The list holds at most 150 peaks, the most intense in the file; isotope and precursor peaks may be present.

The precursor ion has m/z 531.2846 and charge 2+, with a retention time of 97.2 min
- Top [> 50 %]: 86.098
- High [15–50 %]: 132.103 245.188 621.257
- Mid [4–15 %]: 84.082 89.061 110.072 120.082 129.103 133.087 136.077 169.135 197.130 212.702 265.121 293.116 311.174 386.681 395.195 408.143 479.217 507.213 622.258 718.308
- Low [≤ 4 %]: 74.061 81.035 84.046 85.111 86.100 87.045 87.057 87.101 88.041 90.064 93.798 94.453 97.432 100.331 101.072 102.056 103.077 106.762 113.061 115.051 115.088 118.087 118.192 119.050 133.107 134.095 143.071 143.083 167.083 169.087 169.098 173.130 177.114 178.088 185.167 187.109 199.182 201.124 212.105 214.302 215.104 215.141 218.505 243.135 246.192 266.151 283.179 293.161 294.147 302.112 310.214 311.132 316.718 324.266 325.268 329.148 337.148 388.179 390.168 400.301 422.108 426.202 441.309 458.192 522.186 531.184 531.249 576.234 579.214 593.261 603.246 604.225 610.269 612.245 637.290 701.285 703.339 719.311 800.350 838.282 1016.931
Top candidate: YEDVNPVLL, probability 99%
Formula: C49H76N10O16
Calculated monoisotopic mass: 1060.5441 Da
Intensity explained: 64%
Cleavages seen: 7 of 8
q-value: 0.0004
Organism: Homo sapiens
Residues whose order the peaks leave open: Y1-E2
Identified fragments:
132.10  y1
245.19  y2
441.31  y4
293.12  b2
408.14  b3
507.21  b4
621.26  b5
718.31  b6
603.25  b5-H2O
604.23  b5-NH3
701.29  b6-NH3
800.35  b7-NH3
265.12  a2
479.22  a4
593.26  a5
169.14  int(PV-CO)
187.11  int(DV-CO)
197.13  int(PV)
212.11  int(NP)
215.10  int(DV)
310.21  int(PVL)
311.17  int(VNP)
329.15  int(DVN)
426.20  int(DVNP)
458.19  int(EDVN)
84.05  imm(E-H2O)
86.10  imm(L/I)
87.06  imm(N)
88.04  imm(D)
102.06  imm(E)
136.08  imm(Y)
133.11  y1 M+1
246.19  y2 M+1
622.26  b5 M+1
719.31  b6 M+1

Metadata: Species: Homo sapiens. Sample conditions: strain: HAP1; material: cultured cells; extract: HLA class I immunopeptides (W6/32 immunoprecipitation). Data were acquired on peptides that had not been treated with a protease. Run on Q Exactive HF, fragmented with HCD.